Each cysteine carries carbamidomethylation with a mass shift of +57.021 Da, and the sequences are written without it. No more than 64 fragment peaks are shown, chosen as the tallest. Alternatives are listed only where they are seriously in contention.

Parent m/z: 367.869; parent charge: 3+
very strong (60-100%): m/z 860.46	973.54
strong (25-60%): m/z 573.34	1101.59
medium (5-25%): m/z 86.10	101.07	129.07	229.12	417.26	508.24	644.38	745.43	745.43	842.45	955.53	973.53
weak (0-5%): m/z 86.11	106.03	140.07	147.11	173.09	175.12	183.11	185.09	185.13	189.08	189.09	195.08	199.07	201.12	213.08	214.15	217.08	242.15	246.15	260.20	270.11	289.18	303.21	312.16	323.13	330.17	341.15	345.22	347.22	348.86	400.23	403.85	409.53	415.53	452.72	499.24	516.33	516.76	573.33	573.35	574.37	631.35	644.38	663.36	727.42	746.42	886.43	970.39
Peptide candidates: {"GALDTAGVNKR": "almost certain, 99%"}
Modifications: none
Matched intensity: 72%
Backbone bonds with an ion: 10 of 10
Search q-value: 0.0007
Taxon: Helicobacter pylori
Neutral mass: 1100.585 Da
Residues the ladder does not order: none
Matched peaks:
973.54,y9
860.46,y8
573.34,y5
1101.59,precursor
129.07,b2
101.07,a2
745.43,y7
86.10,immonium L/I
955.53,y9-H2O
417.26,y3
229.12,internal-LD
842.45,y8-H2O
644.38,y6
516.33,y4
242.15,b3
175.12,y1
727.42,y7-H2O
201.12,internal-LD-CO
400.23,y3-NH3
303.21,y2
348.86,y10^3+
185.13,internal-AL
214.15,a3

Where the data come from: Recorded for this sample: organism: Helicobacter pylori. The sample was digested using trypsin.